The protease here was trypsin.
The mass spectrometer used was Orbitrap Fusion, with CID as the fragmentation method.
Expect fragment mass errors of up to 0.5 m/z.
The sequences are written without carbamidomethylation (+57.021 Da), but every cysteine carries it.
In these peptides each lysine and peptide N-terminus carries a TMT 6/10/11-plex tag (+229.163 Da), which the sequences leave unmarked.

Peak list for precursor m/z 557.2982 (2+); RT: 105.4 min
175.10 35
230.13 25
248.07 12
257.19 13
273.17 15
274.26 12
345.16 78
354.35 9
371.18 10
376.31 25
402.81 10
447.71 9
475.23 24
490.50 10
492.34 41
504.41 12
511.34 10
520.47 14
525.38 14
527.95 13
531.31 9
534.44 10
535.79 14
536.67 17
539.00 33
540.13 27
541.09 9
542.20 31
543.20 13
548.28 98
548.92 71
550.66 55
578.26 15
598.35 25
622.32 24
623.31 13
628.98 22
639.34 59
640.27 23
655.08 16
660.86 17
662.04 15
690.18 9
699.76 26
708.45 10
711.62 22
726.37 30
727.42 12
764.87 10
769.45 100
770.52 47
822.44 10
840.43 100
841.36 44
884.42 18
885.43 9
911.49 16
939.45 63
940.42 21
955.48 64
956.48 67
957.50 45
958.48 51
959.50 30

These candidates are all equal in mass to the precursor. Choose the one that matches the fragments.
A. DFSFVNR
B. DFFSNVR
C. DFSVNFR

Option B: DFFSNVR. b and y ions matched in the spectrum: 8 for A, 11 for B and 7 for C.

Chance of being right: 0.99
Identified fragments: 175.10 is y1 +R, 475.23 is y4 +SNV, 622.32 is y5 +F, 769.45 is y6 +F, 345.16 is b1 +D, 492.34 is b2 +F, 639.34 is b3 +F, 726.37 is b4 +S, 840.43 is b5 +N, 939.45 is b6 +V, 257.19 is y2-NH3, 371.18 is y3-NH3, 708.45 is b4-H2O, 822.44 is b5-H2O, 911.49 is a6, 548.28 is p-H2O²⁺, 623.31 is y5 isotope, 640.27 is b3 isotope, 727.42 is b4 isotope, 770.52 is y6 isotope, 841.36 is b5 isotope, 940.42 is b6 isotope